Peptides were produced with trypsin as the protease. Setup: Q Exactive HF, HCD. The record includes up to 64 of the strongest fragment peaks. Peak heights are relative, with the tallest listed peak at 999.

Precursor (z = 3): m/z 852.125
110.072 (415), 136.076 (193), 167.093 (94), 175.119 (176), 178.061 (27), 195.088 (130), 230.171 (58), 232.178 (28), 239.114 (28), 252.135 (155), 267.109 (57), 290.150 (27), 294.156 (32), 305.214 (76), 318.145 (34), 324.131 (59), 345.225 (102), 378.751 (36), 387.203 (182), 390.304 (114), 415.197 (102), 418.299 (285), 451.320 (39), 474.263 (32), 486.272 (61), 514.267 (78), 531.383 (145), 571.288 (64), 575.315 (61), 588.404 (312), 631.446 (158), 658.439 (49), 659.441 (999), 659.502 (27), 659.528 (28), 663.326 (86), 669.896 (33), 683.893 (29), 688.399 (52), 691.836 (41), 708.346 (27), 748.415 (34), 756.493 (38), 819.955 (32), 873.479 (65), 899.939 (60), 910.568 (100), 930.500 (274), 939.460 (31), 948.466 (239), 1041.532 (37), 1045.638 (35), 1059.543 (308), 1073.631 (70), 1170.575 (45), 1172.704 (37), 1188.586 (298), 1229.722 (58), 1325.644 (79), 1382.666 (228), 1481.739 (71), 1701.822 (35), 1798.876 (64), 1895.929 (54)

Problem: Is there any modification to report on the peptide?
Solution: Yes. Modification(s): a TMTpro tag on the N-terminus.

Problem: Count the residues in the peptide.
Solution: Its length is 22 residues.

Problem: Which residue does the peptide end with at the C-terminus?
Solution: R = arginine.

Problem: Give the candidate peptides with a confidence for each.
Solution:
#1 (+304.21)-LIGAPPGYVGHEEGGQLTEAVR	99%

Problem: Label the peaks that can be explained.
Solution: y1 175.12, y3 345.23, y4 474.26, y5 575.32, y6 688.40, y8 873.48, y9 930.50, y10 1059.54, y11 1188.59, y12 1325.64, y12²⁺ 663.33, y13 1382.67, y13²⁺ 691.84, y14 1481.74, y16 1701.82, y17 1798.88, y17²⁺ 899.94, y18 1895.93, y18²⁺ 948.47, b1 418.30, b2 531.38, b3 588.40, b4 659.44, b5 756.49, b7 910.57, b8 1073.63, b9 1172.70, b10 1229.72, b11²⁺ 683.89, b12²⁺ 748.42, y10-H2O 1041.53, y11-H2O 1170.58, y18-H2O²⁺ 939.46, a1 390.30, a4 631.45, a8 1045.64, internal GH-CO 167.09, internal GH 195.09, internal HE-CO 239.11, internal PPG 252.14, internal HE 267.11, internal VGH 294.16, internal PGY 318.15, internal GHE 324.13, internal PPGY 415.20, internal PPGYV 514.27, internal PPGYVG 571.29, immonium H 110.07, immonium Y 136.08, whole tag 305.21

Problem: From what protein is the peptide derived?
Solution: Chaperone protein ClpB1 (CLPB1, P42730), residues 647 to 668 (other genes whose proteins hold it: 1).

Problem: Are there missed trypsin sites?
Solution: No.

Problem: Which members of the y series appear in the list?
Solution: y1, y3, y4, y5, y6, y8, y9, y10, y11, y12, y13, y14, y16, y17 and y18.